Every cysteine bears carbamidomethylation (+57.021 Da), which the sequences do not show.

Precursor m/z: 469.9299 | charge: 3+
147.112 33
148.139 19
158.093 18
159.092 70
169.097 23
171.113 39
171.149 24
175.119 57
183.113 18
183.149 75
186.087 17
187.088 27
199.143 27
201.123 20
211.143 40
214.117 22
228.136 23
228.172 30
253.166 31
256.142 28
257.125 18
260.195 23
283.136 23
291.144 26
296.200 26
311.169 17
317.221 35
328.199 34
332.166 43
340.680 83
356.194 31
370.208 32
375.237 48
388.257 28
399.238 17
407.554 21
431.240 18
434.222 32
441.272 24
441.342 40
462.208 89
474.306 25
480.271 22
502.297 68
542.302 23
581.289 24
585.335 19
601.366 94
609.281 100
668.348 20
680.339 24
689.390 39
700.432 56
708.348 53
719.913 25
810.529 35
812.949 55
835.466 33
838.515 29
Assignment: ID(-h2o)HNFVVVNAGLK - fairly confident, 85%
PTMs: dehydration on D2; Mass error: +0.6 ppm; Matched intensity: 30%; Bond coverage: 9 of 12; Source protein: 30S ribosomal protein S1 (rpsA, Q1LQG8); Protein's organism: Cupriavidus metallidurans
Matched peaks:
- 147.112: y1
- 260.195: y2
- 317.221: y3
- 388.257: y4
- 502.297: y5
- 601.366: y6
- 700.432: y7
- 462.208: b4
- 609.281: b5
- 708.348: b6
- 183.113: a2
- 356.194: internal-NAGL

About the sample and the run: The sample was prepared from Cupriavidus metallidurans CH34. Sample conditions: medium: Tris-buffered mineral salt medium with sodium gluconate. Enzymatic digestion was performed using trypsin. The instrument was Orbitrap Exploris 480, and the fragmentation method was HCD.